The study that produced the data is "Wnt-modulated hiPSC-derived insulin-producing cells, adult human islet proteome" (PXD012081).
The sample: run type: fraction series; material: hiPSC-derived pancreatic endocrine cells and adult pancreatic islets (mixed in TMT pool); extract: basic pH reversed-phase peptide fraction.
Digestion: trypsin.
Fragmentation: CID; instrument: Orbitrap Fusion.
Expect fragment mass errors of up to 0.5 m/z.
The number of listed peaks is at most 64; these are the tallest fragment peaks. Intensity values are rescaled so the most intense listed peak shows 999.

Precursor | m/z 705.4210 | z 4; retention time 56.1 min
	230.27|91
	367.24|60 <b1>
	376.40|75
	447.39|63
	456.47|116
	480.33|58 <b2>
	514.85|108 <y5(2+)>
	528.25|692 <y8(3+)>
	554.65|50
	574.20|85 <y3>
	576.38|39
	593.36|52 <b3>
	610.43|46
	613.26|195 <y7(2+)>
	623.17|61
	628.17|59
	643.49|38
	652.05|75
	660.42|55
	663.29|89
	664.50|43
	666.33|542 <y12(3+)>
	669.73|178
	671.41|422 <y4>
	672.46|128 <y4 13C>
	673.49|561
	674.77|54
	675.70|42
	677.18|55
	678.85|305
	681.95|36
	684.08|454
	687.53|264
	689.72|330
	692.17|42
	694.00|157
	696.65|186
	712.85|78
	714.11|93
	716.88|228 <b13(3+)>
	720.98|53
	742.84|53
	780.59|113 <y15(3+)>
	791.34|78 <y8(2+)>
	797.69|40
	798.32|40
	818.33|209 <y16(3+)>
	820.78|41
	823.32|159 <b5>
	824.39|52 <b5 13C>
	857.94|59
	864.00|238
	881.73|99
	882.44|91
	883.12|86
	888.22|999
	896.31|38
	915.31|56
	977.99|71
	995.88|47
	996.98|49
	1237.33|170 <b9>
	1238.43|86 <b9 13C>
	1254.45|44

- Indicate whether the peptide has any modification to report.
  Affirmative: a TMT 6/10/11-plex tag on the N-terminus, a TMT 6/10/11-plex tag on K10, a TMT 6/10/11-plex tag on K13 and a TMT 6/10/11-plex tag on K17.

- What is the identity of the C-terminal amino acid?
  Lysine, written K.

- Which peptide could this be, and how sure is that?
  1. [+229.1629]-HLLDDNGQDK[+229.1629]PVK[+229.1629]PPTK[+229.1629]: 99%

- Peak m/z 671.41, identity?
  The ion observed at m/z 671.41 is y4. It represents the last 4 residues (PPTK), charge 1+.

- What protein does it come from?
  Calpastatin (CAST, P20810), residues 620 to 636.